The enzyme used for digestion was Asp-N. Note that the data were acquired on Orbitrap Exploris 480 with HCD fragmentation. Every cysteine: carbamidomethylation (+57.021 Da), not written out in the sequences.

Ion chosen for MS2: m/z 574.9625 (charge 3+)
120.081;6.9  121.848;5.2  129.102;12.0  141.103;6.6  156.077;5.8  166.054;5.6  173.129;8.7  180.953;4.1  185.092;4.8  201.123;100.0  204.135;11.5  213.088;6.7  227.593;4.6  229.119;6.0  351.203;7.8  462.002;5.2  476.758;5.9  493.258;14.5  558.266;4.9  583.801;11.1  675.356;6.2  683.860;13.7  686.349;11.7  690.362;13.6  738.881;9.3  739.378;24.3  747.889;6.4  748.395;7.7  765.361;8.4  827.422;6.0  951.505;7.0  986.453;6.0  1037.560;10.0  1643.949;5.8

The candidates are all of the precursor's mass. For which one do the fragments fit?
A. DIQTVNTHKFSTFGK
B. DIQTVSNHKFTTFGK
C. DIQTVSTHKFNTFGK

A
b and y ions that find a matching peak: 8 for A, 6 for B and 6 for C.

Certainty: high, 99%
Labelled peaks:
120.08: immonium F
129.10: y1-18
201.12: a2
204.14: y2
229.12: b2
351.20: y3
583.80: y10^2
683.86: y12^2
686.35: y6
738.88: y13-18^2
739.38: y13-17^2
747.89: y13^2
748.40: y13^2 M+1
951.51: y8